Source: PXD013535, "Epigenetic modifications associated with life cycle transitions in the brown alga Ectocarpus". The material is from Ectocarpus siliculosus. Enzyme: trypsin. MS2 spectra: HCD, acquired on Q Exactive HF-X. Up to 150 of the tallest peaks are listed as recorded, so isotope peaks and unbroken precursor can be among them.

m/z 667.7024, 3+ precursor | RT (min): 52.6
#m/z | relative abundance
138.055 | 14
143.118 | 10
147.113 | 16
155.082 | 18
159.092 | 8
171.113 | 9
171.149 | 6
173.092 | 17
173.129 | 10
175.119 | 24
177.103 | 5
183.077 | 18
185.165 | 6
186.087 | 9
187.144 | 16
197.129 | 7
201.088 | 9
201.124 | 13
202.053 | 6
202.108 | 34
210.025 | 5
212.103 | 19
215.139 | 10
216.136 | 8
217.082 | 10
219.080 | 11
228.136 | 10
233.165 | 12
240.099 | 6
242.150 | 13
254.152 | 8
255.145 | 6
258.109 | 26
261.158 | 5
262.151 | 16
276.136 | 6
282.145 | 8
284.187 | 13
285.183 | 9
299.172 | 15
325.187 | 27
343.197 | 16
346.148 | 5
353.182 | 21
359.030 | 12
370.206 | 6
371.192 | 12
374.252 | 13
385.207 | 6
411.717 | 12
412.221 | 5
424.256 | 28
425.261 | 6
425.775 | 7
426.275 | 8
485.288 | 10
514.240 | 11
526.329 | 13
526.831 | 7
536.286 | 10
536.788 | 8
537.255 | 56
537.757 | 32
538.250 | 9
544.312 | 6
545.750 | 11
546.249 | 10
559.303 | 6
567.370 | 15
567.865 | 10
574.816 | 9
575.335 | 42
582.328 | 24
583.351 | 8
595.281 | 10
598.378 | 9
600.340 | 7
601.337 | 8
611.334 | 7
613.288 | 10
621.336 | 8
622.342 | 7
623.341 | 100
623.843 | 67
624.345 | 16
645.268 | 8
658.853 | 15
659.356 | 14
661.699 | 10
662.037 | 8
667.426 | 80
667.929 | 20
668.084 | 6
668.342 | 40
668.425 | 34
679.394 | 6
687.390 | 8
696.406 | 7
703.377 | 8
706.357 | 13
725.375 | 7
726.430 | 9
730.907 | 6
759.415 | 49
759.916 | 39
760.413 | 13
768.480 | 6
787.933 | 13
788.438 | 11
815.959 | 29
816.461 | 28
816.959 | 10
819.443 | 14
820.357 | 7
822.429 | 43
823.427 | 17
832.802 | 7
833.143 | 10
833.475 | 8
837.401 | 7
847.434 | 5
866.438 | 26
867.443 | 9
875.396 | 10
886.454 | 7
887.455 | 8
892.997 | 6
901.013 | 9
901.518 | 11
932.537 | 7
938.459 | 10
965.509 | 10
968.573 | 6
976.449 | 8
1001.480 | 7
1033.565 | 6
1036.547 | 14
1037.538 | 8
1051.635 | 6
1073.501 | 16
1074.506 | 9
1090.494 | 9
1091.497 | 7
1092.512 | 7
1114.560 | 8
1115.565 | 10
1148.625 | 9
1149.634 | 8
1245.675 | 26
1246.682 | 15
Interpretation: EAGLLGSKPPTKPNFFAAR (high, 99%)
Error: +0.5 ppm
Bond coverage: 12 of 18
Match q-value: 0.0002
Neutral mass: 2000.085 Da
Order taken from the database: E1-A2, P10-K12, F15-A18
Marked peaks: {"173.092": "a2", "175.119": "y1", "183.077": "b2-18", "201.088": "b2", "240.099": "b3-18", "242.150": "internal AGL", "258.109": "b3", "343.197": "a4", "353.182": "b4-18", "370.206": "b8-17^2", "371.192": "b4", "411.717": "y7^2", "412.221": "y7^2 isotope", "424.256": "internal KPPT", "425.261": "internal KPPT isotope", "574.816": "y10^2", "611.334": "y5", "623.341": "y11^2", "623.843": "y11^2 isotope", "624.345": "y11^2 2nd isotope", "661.699": "precursor-18^3", "662.037": "precursor-18^3 isotope", "687.390": "y12^2", "725.375": "y6", "730.907": "y13^2", "759.415": "y14^2", "759.916": "y14^2 isotope", "760.413": "y14^2 2nd isotope", "815.959": "y15^2", "816.461": "y15^2 isotope", "816.959": "y15^2 2nd isotope", "822.429": "y7", "823.427": "y7 isotope", "901.013": "y17^2", "901.518": "y17^2 isotope", "1033.565": "b11-18", "1148.625": "y10", "1149.634": "y10 isotope", "1245.675": "y11", "1246.682": "y11 isotope"}